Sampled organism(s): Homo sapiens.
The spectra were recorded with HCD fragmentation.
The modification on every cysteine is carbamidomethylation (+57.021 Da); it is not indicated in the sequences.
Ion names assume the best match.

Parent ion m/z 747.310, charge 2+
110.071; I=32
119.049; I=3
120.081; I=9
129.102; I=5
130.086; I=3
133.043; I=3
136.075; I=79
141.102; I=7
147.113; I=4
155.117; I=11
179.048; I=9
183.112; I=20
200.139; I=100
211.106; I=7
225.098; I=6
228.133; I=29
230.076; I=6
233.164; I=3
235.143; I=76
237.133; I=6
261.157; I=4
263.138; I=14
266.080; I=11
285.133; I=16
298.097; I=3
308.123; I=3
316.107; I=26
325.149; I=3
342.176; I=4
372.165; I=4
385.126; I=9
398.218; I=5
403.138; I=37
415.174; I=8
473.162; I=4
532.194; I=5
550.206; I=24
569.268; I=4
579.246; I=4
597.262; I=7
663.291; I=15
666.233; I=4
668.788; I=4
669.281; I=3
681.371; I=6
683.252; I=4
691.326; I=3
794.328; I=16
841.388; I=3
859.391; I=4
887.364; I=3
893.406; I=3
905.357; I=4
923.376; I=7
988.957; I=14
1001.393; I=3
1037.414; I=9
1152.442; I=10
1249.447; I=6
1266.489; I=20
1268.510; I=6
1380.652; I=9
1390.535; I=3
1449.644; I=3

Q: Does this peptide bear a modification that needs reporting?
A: No, there is none to report.

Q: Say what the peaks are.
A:
110.071	Imm-H
120.081	Imm-F
133.043	Imm-C(cam)
179.048	y1
200.139	a2
211.106	b2-NH3
225.098	internal HS
228.133	b2
230.076	internal ND
233.164	internal LF-CO
261.157	internal LF
266.080	y2
285.133	internal FH
325.149	b3-NH3
342.176	b3
372.165	internal FHS
385.126	y3-H2O
398.218	internal LFH
403.138	y3
473.162	internal NDNE
532.194	y4-H2O
550.206	y4
663.291	y5
794.328	y6
905.357	y7-H2O
923.376	y7
1037.414	y8
1152.442	y9
1249.447	y10-NH3
1266.489	y10

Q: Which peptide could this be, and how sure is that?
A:
* NLNDNEMLFHSC (confident, 99%)

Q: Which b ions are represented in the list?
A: b2 and b3.

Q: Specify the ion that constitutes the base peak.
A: m/z 200.139 is due to a2, that is, the first 2 residues (NL), charge 1+, minus CO.

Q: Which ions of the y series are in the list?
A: y1, y2, y3, y4, y5, y6, y7, y8, y9 and y10.

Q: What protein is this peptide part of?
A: Deubiquitinase MYSM1 (MYSM1, Q5VVJ2), residues 349 to 360.